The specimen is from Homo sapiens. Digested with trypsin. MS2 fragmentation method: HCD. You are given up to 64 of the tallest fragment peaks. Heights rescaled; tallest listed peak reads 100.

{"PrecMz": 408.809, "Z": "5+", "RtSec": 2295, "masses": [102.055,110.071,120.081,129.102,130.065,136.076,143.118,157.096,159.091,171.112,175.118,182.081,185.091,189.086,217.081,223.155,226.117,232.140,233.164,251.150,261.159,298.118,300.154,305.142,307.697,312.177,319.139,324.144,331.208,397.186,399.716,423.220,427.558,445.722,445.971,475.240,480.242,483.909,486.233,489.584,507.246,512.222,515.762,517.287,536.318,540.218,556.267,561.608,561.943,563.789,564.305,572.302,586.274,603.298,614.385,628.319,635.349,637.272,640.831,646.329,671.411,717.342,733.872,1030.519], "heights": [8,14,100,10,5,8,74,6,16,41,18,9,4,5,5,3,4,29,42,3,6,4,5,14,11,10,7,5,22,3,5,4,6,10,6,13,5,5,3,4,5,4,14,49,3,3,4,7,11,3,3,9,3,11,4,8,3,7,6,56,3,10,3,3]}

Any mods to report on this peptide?
Nope.

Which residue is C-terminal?
The residue is arginine (R).

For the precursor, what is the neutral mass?
A neutral mass of 2039.009 Da follows from (m/z − 1.00728) × 5.

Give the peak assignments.
175.118 -> y_1 +R; 312.177 -> y_2 +H; 475.240 -> y_3 +Y; 603.298 -> y_4 +Q; 717.342 -> y_5 +N; 423.220 -> y_6^2 +K; 480.242 -> y_7^2 +N; 1030.519 -> y_8 +A; 515.762 -> y_8^2; 572.302 -> y_9^2 +I; 640.831 -> y_10^2 +H; 427.558 -> y_10^3; 733.872 -> y_11^2 +W; 489.584 -> y_11^3; 561.608 -> y_13^3 +SE; 261.159 -> b_2 +FL; 586.274 -> y_4-NH3; 507.246 -> y_8-NH3^2; 563.789 -> y_9-NH3^2; 233.164 -> a_2; 157.096 -> internal PS-CO; 185.091 -> internal PS; 189.086 -> internal SE-CO; 217.081 -> internal SE; 223.155 -> internal HI-CO; 251.150 -> internal HI; 324.144 -> internal WH; 540.218 -> internal SEWH; 637.272 -> internal PSEWH; 102.055 -> E immonium; 110.071 -> H immonium; 120.081 -> F immonium; 136.076 -> Y immonium; 159.091 -> W immonium; 561.943 -> y_13^3 13C

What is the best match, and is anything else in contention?
1. FLPSEWHIANKNQYHR - 0.99

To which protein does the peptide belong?
Tektin-1 (TEKT1, Q969V4), residues 11 to 26.

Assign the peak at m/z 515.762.
At m/z 515.762: y_8^2, corresponding to the last 8 residues (ANKNQYHR), charge 2+.

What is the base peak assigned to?
m/z 120.081, ion F immonium, the immonium ion of phenylalanine.

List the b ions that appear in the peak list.
b2.